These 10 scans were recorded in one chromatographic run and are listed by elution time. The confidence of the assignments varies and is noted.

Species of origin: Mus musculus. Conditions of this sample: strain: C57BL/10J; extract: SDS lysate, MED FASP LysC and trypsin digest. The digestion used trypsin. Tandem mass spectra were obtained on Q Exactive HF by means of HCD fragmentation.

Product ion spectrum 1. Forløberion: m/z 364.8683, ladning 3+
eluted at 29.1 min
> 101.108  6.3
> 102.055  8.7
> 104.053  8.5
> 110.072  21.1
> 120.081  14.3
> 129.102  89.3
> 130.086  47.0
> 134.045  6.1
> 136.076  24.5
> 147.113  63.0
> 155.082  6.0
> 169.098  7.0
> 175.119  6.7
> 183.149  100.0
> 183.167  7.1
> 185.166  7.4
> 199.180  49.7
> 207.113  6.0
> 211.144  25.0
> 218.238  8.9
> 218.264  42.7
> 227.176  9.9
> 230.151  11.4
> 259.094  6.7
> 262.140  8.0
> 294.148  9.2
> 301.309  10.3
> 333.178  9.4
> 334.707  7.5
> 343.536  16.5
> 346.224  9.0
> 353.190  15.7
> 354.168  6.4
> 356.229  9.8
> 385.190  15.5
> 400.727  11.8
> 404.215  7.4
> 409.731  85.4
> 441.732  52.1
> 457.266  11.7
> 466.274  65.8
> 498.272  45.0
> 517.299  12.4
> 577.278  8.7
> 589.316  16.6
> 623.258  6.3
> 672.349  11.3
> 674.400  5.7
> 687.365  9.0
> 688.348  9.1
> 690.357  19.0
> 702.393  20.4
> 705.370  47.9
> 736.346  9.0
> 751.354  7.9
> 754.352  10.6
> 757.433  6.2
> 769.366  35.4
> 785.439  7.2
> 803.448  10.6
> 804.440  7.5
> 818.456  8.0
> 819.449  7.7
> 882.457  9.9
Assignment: PLISRTMM[+15.9949]K
Posterior probability: 0.90
Not ruled out: PLISRTM[+15.9949]MK, probability 0.10
Too few site-determining ions to place the modification firmly.
Error: -0.0 ppm | Bonds covered: 6 of 8
Assignments, taking the likeliest candidate: {"y1+": 147.113, "y2+": 294.148, "y6+": 769.366, "y6++": 385.190, "y7+": 882.457, "y7++": 441.732, "y8++": 498.272, "b2+": 211.144, "b6++": 334.707, "y1-H2O+": 129.102, "y1-NH3+": 130.086, "y2-CH4SO+": 230.151, "y6-CH4SO+": 705.370, "y6-H2O+": 751.354, "y6-CH4SO++": 353.190, "y7-CH4SO+": 818.456, "y7-CH4SO++": 409.731, "y8-CH4SO++": 466.274, "a2+": 183.149, "precursor-CH4SO+++": 343.536, "imm. K": 101.108, "imm. M": 104.053}

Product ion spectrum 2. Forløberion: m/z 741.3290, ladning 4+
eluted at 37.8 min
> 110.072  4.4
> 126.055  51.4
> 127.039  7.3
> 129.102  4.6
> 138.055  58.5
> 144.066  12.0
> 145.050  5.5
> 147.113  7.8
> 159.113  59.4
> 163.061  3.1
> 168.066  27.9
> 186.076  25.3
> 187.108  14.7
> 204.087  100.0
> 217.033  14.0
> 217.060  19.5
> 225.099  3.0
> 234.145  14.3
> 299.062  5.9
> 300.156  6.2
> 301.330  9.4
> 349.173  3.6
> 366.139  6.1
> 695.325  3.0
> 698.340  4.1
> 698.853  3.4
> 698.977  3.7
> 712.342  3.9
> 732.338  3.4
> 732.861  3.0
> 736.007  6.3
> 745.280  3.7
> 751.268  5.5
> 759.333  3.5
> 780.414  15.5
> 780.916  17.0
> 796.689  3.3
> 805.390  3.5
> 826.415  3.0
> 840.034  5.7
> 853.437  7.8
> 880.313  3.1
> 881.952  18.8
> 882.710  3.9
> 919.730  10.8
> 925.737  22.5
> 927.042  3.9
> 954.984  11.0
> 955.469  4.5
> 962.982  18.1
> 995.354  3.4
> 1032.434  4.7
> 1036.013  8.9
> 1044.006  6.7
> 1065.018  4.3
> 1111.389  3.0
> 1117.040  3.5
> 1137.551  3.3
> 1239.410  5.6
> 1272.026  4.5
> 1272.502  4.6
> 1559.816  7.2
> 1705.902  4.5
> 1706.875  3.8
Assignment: SVEEELHQRGHVAHLEDDEGDDDDSK via the M+1 peak
Posterior probability: 0.90
Bonds covered: 12 of 25
Assignments: {"y1+": 147.113, "y2+": 234.145, "y3+": 349.173, "y7+": 751.268, "y8+": 880.313, "y9+": 995.354, "y11+": 1239.410, "y13++": 745.280, "y21+++": 796.689, "y23+++": 882.710, "y24+++": 925.737, "b2+": 187.108, "b14++": 805.390, "y1-H2O+": 129.102, "b15-NH3++": 853.437, "a2+": 159.113, "imm. H": 110.072}

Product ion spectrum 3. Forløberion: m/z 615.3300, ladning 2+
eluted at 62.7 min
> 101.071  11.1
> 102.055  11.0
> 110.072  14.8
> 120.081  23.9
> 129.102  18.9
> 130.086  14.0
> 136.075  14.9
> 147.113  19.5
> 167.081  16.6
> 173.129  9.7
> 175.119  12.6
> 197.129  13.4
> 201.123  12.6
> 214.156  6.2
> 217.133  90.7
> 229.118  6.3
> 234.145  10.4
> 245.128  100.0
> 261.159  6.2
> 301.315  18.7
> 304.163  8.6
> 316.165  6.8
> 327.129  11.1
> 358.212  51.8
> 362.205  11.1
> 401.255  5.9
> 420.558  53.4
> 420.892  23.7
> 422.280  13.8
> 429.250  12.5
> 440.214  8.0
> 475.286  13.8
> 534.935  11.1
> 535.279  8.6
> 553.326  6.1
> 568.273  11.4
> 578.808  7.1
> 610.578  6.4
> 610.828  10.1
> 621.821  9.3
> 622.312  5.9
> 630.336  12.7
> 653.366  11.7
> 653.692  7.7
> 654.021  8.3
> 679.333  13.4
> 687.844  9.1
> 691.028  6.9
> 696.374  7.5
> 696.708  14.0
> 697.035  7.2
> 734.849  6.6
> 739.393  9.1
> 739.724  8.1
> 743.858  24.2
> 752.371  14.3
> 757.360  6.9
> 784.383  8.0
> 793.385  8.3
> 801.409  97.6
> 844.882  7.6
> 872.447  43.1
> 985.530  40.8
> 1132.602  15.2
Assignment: PFLAPNDLQSK
Posterior probability: 0.99
Error: +0.2 ppm | Bonds covered: 8 of 10
Assignments: {"y1+": 147.113, "y2+": 234.145, "y3+": 362.205, "y4+": 475.286, "y7+": 801.409, "y8+": 872.447, "y9+": 985.530, "y10+": 1132.602, "b2+": 245.128, "b3+": 358.212, "b4+": 429.250, "y1-H2O+": 129.102, "y1-NH3+": 130.086, "y7-NH3+": 784.383, "a2+": 217.133, "a4+": 401.255, "internal DL-CO": 201.123, "internal DL": 229.118, "internal FL": 261.159, "internal PND": 327.129, "internal PNDL": 440.214, "internal PNDLQ": 568.273, "imm. Q": 101.071, "imm. F": 120.081}

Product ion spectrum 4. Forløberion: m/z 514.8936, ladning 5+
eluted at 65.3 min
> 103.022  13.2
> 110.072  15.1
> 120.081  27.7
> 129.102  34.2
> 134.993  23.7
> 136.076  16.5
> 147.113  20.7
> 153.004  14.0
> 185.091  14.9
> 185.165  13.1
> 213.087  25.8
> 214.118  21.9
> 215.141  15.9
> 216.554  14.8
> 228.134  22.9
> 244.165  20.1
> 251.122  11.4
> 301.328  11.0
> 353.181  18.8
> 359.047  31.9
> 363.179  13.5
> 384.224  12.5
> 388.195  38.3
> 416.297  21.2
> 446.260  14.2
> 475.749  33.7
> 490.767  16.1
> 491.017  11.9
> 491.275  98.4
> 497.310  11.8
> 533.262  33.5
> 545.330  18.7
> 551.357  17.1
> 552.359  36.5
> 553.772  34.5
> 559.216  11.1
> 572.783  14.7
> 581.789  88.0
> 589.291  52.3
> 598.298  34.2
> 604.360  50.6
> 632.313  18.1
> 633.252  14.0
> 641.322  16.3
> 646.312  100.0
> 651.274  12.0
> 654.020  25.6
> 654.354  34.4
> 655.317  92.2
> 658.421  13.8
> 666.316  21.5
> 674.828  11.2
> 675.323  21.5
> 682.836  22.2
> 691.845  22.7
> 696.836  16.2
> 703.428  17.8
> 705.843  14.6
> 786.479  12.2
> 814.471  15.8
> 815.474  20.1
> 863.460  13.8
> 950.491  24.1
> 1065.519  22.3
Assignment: GVINIIPGSGGVAGQRLSQHPDIRK via the M+1 peak
Posterior probability: 0.50
Assignments: {"y1+": 147.113, "y3+": 416.297, "y8++": 490.767, "y19+++": 654.020, "b4+": 384.224, "b5+": 497.310, "a2+": 129.102, "imm. H": 110.072, "y19+++ isotope": 654.354}

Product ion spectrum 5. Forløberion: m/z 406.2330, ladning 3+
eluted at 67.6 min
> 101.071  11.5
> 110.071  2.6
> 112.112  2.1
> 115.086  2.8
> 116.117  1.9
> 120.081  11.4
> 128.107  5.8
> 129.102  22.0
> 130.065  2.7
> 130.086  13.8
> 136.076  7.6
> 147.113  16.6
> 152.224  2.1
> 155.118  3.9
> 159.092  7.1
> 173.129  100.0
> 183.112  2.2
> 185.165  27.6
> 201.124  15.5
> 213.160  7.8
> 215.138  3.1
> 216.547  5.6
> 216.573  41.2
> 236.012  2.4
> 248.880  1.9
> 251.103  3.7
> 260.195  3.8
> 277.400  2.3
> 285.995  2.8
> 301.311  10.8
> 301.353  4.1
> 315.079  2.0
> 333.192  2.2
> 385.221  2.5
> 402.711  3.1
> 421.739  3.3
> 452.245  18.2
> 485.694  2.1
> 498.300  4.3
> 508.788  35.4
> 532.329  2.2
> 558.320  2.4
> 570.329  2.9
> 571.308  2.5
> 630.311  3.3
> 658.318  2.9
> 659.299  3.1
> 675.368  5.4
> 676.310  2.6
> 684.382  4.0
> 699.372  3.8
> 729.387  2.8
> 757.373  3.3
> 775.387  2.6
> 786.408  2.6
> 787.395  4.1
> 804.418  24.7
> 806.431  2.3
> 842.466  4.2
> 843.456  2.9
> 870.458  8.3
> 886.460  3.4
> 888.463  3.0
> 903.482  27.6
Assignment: TVIVERWWK
Posterior probability: 0.99
Error: +0.6 ppm | Bonds covered: 7 of 8 | Peptide ends: one end was not made by the enzyme
Assignments: {"y1+": 147.113, "y2+": 333.192, "y4+": 675.368, "y5+": 804.418, "y5++": 402.711, "y6+": 903.482, "y6++": 452.245, "y7++": 508.788, "y8++": 558.320, "b2+": 201.124, "y1-H2O+": 129.102, "y1-NH3+": 130.086, "y5-H2O+": 786.408, "y5-NH3+": 787.395, "y6-NH3+": 886.460, "b2-H2O+": 183.112, "a2+": 173.129, "internal VI-CO": 185.165, "internal VI": 213.160, "internal VER": 385.221, "internal IVER": 498.300, "imm. W": 159.092}

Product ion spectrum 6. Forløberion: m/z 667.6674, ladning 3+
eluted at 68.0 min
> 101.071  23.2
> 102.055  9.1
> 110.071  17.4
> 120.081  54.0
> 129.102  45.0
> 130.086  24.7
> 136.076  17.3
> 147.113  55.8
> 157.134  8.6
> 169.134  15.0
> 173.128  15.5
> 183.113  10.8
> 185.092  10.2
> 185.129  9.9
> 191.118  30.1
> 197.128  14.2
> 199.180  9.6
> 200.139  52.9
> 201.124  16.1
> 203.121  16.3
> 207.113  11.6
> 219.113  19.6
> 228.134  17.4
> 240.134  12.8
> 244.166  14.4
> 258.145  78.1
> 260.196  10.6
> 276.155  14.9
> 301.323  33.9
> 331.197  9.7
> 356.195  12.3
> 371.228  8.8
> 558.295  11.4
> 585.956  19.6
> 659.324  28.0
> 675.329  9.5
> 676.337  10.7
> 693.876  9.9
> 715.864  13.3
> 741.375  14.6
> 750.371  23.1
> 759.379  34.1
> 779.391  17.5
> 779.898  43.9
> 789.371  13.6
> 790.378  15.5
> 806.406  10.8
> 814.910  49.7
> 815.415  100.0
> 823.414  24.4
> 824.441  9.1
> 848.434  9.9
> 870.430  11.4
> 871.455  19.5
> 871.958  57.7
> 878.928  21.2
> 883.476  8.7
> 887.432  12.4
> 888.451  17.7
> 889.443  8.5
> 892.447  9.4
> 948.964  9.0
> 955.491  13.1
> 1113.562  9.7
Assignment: AFSPVASVESASGETLHSPK
Posterior probability: 0.90
Error: -2.4 ppm | Bonds covered: 8 of 19 | Peptide ends: one end was not made by the enzyme
Assignments: {"y1+": 147.113, "y2+": 244.166, "y3+": 331.197, "y9+": 955.491, "y11+": 1113.562, "y15++": 750.371, "y17++": 848.434, "b2+": 219.113, "b9+": 888.451, "y1-H2O+": 129.102, "y1-NH3+": 130.086, "y15-H2O++": 741.375, "b9-H2O+": 870.430, "a2+": 191.118, "internal VAS-H2O": 240.134, "internal VAS": 258.145, "imm. E": 102.055, "imm. H": 110.071, "imm. F": 120.081}

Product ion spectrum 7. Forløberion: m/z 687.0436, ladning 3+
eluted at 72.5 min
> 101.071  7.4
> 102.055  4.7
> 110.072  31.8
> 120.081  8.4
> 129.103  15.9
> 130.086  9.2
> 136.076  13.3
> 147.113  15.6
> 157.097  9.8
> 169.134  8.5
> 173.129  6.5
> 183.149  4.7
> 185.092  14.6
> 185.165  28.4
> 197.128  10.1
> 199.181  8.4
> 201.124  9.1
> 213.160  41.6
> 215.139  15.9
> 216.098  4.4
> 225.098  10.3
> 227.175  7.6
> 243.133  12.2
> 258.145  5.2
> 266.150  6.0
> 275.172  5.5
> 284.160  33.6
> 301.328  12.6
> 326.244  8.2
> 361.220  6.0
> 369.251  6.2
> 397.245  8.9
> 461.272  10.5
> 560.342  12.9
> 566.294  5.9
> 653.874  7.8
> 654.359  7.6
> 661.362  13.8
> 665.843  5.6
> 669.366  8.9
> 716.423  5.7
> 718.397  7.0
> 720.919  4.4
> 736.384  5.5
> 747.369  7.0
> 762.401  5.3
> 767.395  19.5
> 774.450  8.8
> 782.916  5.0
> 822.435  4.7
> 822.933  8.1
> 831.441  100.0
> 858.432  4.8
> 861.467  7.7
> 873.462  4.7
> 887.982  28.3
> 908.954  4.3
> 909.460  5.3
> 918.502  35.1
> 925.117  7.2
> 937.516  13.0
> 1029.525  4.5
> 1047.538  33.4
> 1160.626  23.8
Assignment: SPVLPEEAPFSRRFGLQK via the M+1 peak
Posterior probability: 0.90
Bonds covered: 8 of 17
Assignments: {"y1+": 147.113, "y2+": 275.172, "y11++": 653.874, "y12++": 718.397, "y13++": 782.916, "y14++": 831.441, "y15++": 887.982, "y16++": 937.516, "b2+": 185.092, "b3+": 284.160, "b4+": 397.245, "y1-H2O+": 129.103, "y1-NH3+": 130.086, "y2-NH3+": 258.145, "y14-H2O++": 822.435, "y14-NH3++": 822.933, "b3-H2O+": 266.150, "a2+": 157.097, "a4+": 369.251, "imm. Q": 101.071, "imm. E": 102.055, "imm. F": 120.081}

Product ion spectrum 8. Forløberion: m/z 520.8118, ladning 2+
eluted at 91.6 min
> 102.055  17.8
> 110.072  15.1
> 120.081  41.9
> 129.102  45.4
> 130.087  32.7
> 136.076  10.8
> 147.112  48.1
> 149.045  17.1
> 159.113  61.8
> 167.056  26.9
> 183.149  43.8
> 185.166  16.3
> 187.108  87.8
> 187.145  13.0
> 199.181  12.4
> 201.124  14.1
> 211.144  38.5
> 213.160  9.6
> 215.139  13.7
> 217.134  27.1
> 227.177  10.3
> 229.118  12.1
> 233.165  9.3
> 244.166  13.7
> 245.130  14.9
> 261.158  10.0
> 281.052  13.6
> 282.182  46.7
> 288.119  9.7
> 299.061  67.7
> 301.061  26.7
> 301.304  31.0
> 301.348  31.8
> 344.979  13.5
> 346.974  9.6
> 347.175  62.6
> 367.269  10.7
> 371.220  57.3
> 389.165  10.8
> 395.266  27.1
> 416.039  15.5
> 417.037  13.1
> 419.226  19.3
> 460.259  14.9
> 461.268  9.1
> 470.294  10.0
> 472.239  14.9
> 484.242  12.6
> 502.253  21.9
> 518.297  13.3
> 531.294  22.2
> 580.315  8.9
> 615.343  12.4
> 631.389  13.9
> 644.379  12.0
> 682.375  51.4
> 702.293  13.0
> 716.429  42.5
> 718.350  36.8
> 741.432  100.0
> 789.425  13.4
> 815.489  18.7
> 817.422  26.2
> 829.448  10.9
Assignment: SVIPLALPCK
Posterior probability: 0.99
Error: -0.9 ppm | Bonds covered: 7 of 9 | Peptide ends: one end was not made by the enzyme
Assignments: {"y1+": 147.112, "y3+": 347.175, "y4+": 460.259, "y5+": 531.294, "y6+": 644.379, "y7+": 741.432, "y7++": 371.220, "b2+": 187.108, "y1-H2O+": 129.102, "y1-NH3+": 130.087, "b3-H2O+": 282.182, "a2+": 159.113, "internal IPLA": 395.266}

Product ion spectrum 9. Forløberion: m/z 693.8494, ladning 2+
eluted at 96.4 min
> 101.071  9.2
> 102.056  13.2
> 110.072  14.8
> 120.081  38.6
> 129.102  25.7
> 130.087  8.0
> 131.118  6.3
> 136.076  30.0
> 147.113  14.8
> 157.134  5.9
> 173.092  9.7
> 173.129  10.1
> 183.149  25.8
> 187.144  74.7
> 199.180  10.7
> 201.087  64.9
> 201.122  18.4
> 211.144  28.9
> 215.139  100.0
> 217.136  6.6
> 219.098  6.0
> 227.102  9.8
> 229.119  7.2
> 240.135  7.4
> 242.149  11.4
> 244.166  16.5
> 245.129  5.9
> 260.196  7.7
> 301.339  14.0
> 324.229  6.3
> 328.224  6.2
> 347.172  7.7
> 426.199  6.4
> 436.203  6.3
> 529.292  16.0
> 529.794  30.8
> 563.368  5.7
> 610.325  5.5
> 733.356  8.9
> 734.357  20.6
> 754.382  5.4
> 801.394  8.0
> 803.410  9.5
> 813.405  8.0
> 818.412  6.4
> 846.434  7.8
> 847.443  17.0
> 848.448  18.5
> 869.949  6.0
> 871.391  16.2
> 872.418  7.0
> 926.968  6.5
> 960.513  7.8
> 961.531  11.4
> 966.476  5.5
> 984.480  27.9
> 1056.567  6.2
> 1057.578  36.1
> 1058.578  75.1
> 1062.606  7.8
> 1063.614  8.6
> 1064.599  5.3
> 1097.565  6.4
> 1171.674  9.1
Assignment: GPGYPQAEALLAEA
Posterior probability: 0.75
Assignments: {"y2+": 219.098, "b9+": 871.391, "b10+": 984.480, "b11+": 1097.565, "y2-H2O+": 201.087, "b10-H2O+": 966.476, "imm. Q": 101.071, "imm. E": 102.056, "imm. Y": 136.076}

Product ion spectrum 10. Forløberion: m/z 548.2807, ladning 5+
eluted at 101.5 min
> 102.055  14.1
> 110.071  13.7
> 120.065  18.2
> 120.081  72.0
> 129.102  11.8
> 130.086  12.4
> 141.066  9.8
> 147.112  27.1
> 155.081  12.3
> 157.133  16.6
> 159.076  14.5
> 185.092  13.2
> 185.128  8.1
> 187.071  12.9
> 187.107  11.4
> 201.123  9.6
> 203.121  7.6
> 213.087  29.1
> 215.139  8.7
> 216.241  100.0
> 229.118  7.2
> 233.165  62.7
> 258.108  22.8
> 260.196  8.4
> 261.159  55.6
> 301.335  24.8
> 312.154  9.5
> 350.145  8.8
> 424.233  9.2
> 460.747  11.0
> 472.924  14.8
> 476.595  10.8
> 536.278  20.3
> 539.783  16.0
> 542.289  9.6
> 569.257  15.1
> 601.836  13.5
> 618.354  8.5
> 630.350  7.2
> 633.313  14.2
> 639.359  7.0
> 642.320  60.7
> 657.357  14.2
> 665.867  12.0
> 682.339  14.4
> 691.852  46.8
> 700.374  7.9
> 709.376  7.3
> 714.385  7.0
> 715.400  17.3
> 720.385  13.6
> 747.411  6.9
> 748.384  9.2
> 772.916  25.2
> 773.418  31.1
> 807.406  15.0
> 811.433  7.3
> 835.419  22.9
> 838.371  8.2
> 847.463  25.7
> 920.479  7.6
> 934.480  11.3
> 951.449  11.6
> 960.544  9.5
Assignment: ADALASAAGHLDDLPGALSALSDLHAHK
Posterior probability: 0.90
Error: -5.8 ppm | Bonds covered: 8 of 27 | Peptide ends: one end was not made by the enzyme
Assignments: {"y1+": 147.112, "y6+": 720.385, "y7+": 807.406, "y8++": 460.747, "y10++": 539.783, "y14+++": 472.924, "b2+": 187.071, "b3+": 258.108, "y1-H2O+": 129.102, "y1-NH3+": 130.086, "y14-NH3++": 700.374, "a2+": 159.076, "imm. H": 110.071}